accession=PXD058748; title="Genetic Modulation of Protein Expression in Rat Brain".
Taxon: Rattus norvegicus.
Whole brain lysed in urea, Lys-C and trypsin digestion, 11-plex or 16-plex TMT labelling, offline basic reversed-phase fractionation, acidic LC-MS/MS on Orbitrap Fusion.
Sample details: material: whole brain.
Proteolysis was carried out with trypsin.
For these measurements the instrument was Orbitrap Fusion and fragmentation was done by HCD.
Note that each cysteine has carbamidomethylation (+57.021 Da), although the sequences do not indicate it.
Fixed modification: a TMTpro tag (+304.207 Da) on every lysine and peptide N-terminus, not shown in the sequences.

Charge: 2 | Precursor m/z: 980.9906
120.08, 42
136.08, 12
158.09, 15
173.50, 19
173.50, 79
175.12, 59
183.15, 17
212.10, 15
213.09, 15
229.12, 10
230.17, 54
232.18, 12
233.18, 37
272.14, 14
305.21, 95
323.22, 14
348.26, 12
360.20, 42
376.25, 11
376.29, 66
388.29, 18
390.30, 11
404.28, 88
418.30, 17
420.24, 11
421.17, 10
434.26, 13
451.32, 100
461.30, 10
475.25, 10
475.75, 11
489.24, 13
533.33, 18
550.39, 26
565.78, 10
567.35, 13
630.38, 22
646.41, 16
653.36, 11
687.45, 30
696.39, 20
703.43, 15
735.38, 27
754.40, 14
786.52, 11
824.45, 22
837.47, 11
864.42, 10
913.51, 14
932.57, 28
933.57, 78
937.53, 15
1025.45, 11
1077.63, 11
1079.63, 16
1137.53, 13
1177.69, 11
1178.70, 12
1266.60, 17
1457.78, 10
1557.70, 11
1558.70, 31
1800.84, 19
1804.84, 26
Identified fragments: [(175.12, "y1"), (360.20, "y3"), (489.24, "y4"), (735.38, "y6"), (864.42, "y7"), (1137.53, "y9"), (1557.70, "y12"), (404.28, "b1"), (567.35, "b2"), (696.39, "b3"), (824.45, "b4"), (937.53, "b5"), (158.09, "y1-NH3"), (272.14, "y2-NH3"), (376.29, "a1"), (421.17, "internal-YEQ"), (120.08, "F immonium"), (136.08, "Y immonium"), (305.21, "cleaved tag")]
Top candidate: VYEQLCEFVEANR (0.99)
Calculated monoisotopic mass: 1959.9685 Da | Explained intensity: 38% | Protein: Apical junction component 1 homolog (Ajm1, D3ZTF0) | Location: 918-930 | Organism: Rattus norvegicus | Neutral mass: 1959.967 Da | Order not shown by the fragments: F8-V9, A11-N12